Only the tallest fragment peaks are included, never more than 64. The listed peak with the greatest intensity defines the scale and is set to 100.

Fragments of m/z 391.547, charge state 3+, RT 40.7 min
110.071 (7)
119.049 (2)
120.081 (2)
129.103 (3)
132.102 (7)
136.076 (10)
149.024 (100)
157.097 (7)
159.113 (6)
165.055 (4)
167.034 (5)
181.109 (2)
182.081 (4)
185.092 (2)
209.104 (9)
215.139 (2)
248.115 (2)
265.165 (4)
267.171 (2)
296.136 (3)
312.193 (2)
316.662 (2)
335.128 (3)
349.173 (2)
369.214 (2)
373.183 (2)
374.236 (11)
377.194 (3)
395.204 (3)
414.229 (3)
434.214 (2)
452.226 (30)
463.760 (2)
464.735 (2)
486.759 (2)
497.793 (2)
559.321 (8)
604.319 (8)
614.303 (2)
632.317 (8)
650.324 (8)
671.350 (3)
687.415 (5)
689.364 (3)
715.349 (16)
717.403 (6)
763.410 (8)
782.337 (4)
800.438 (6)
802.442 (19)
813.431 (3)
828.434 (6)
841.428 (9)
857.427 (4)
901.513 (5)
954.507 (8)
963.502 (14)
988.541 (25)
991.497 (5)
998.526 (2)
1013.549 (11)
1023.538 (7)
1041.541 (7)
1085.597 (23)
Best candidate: SPSVDKARAEL, 0.99
PTMs: none; Elemental formula: C49H85N15O18; Intensity explained: 23%; Cleavages seen: 7 of 10; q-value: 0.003; Protein: Lysine-specific demethylase 5D (KDM5D, Q9BY66); Position in protein: 950-960; Organism: Homo sapiens
What each peak is: 988.541 = y9, 1085.597 = y10, 802.442 = y7, 559.321 = y5, 1041.541 = b10, 132.102 = y1, 157.097 = a2, 901.513 = y8, 687.415 = y6, 185.092 = b2
Probably mixed in: HASVGPTL, charge 2, m/z 391.21; its peaks: 209.104 = b2, 296.136 = b3, 395.204 = b4, 452.226 = b5, 650.324 = b7

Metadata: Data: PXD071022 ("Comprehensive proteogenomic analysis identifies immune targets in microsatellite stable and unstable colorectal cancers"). The sample comes from Homo sapiens. The sample: material: primary tumor tissue (colon); clinical group: colorectal adenocarcinoma; extract: HLA class I peptides (W6/32 immunoprecipitation). Digestion: none; peptides measured without protease treatment. The spectra were recorded on Orbitrap Ascend.